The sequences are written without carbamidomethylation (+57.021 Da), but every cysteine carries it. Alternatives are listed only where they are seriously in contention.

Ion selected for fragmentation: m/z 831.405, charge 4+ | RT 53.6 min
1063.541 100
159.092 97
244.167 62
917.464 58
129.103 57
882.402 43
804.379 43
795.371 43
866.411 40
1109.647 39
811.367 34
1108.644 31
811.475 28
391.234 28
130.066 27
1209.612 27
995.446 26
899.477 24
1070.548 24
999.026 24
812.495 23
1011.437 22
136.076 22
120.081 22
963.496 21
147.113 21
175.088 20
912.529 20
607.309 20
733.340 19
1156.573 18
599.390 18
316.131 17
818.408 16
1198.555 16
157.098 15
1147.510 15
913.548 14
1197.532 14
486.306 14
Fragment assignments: 147.113 -> y1, 244.167 -> y2, 391.234 -> y3, 607.309 -> y5, 811.367 -> y7, 882.402 -> y8, 1011.437 -> y9, 1197.532 -> y10, 733.340 -> b7, 804.379 -> b8, 917.464 -> b9, 963.496 -> b18 2+, 999.026 -> b19 2+, 1063.541 -> b20 2+, 1156.573 -> b21 2+, 129.103 -> y1-H2O, 818.408 -> y8-CH4SO, 316.131 -> internal-EW, 120.081 -> imm F, 159.092 -> imm W
Proposed peptide: KSASETEALPSETRPLVEAEWEAGM(+15.99)TDFPK
Confidence in the match: fairly confident, 90%
Could also be: none close
Chemical formula: C144H224N36O52S | Intensity explained: 60% | Protein match: Probable methyltransferase-like protein 25 (METTL25, Q8N6Q8) | Organism: Homo sapiens | Measured neutral mass: 3321.591 Da

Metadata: Material from Homo sapiens was analysed. Cleavage enzyme: trypsin. The technique used to fragment the peptides was HCD.